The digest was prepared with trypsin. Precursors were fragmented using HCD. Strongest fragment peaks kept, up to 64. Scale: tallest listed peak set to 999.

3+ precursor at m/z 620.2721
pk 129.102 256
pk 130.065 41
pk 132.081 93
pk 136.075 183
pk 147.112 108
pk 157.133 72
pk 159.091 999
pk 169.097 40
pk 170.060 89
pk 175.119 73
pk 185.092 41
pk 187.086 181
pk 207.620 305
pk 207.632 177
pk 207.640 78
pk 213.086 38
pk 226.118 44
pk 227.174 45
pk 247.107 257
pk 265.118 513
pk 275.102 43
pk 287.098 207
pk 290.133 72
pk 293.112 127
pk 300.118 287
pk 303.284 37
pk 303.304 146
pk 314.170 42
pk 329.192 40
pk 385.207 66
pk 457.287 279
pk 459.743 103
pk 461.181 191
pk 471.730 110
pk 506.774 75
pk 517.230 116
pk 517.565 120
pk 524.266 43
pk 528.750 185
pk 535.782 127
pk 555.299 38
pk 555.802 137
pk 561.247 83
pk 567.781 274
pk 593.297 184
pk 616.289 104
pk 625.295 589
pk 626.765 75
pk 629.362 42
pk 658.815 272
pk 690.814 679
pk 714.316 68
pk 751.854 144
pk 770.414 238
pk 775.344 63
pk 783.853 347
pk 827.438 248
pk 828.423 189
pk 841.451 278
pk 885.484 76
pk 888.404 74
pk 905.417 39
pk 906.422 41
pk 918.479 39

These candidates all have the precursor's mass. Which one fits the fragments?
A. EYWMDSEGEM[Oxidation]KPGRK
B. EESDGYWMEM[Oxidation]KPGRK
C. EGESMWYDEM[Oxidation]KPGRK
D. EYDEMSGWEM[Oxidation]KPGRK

Choice A, EYWMDSEGEM[Oxidation]KPGRK. Matched fragment ions of the b and y series: 10 for A, 2 for B, 2 for C and 5 for D.

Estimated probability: 99%
Ion assignments:
ion	m/z
y1-H2O+	129.102
immonium Y	136.075
y1+	147.112
immonium W	159.091
a2+	265.118
b2-H2O+	275.102
b2+	293.112
y4+	457.287
y8++	459.743
b3-H2O+	461.181
y9++	524.266
y10-CH4SO++	535.782
y10++	567.781
y11-CH4SO++	593.297
y11-H2O++	616.289
y11++	625.295
y12-CH4SO++	658.815
y12++	690.814
y13-CH4SO++	751.854
y13-NH3++	775.344
y13++	783.853
y8+	918.479